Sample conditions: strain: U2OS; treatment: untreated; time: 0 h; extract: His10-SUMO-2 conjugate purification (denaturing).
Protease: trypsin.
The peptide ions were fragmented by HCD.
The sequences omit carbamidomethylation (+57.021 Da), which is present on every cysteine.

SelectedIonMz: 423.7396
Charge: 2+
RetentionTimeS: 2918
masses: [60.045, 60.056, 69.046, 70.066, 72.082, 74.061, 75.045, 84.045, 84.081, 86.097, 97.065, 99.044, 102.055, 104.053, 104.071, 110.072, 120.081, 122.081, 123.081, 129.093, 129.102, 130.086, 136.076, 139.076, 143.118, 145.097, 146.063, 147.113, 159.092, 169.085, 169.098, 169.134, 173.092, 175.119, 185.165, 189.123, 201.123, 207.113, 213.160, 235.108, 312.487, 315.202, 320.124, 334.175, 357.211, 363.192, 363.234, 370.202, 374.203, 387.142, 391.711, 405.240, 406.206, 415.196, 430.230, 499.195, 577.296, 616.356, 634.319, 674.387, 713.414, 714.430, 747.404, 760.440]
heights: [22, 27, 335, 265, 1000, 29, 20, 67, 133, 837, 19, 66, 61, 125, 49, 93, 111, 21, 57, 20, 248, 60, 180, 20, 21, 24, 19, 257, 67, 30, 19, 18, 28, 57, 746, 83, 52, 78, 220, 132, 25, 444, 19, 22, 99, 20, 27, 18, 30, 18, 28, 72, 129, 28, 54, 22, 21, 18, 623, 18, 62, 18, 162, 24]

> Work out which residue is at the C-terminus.
It is lysine (K).

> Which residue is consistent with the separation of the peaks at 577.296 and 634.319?
The peaks are 57.023 apart, matching glycine (G) with residue mass 57.021.

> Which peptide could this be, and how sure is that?
VLGFDPAK, 0.99

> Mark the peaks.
{"72.082": "imm(V)", "86.097": "imm(L/I)", "185.165": "a2", "634.319": "y6", "315.202": "y3", "70.066": "imm(P)", "147.113": "y1", "129.102": "y1-18", "213.160": "b2", "747.404": "y7", "84.081": "imm(K-17)", "120.081": "imm(F)", "130.086": "y1-17", "430.230": "y4", "201.123": "y2-17", "374.203": "y7^2", "577.296": "y5", "169.098": "int. PA", "320.124": "int. GFD"}

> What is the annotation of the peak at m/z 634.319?
Peak at m/z 634.319, assigned y6: the last 6 residues (GFDPAK), charge 1+.